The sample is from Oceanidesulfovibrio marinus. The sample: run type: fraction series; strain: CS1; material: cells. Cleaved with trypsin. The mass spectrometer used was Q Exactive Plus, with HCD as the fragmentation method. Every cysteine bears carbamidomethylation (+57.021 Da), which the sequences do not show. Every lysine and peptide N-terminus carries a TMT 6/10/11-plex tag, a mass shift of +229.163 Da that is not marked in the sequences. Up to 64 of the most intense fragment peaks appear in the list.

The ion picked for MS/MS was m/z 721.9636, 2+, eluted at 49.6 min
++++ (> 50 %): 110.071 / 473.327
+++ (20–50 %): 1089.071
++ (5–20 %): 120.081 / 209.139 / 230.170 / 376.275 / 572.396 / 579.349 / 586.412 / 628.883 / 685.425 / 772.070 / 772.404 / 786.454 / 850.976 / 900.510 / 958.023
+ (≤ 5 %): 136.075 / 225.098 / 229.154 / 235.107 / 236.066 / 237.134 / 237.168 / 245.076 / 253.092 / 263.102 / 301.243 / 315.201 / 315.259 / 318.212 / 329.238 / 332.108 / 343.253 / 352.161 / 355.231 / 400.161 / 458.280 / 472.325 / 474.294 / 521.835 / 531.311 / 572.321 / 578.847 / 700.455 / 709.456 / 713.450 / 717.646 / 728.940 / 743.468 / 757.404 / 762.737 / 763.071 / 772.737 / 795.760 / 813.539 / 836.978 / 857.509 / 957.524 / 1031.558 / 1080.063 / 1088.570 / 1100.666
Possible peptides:
1) IMGVLNPIK, probability 85%
2) IMGVLNIPK, probability 5%
PTMs: only the fixed ones | Elemental formula: C61[13C]8H121N13[15N]2O15S | Monoisotopic mass: 1441.9096 Da | Precursor error: +2.1 ppm | Intensity explained: 14% | Cleavages seen: 7 of 8 | Protein match: Glutamine--tRNA ligase (glnS, A0ABX6NML9) | Protein's organism: Oceanidesulfovibrio marinus | Residues whose order the peaks leave open: P7-I8
Peak annotations, taking the likeliest candidate:
tag ion	230.170
y1	376.275
y3	586.412
b1	343.253
b6	857.509
b5	743.468
y8	1100.666
y4	700.455
a1	315.259
parent-NH3++	713.450
b3	531.311
b2	474.294
y5	813.539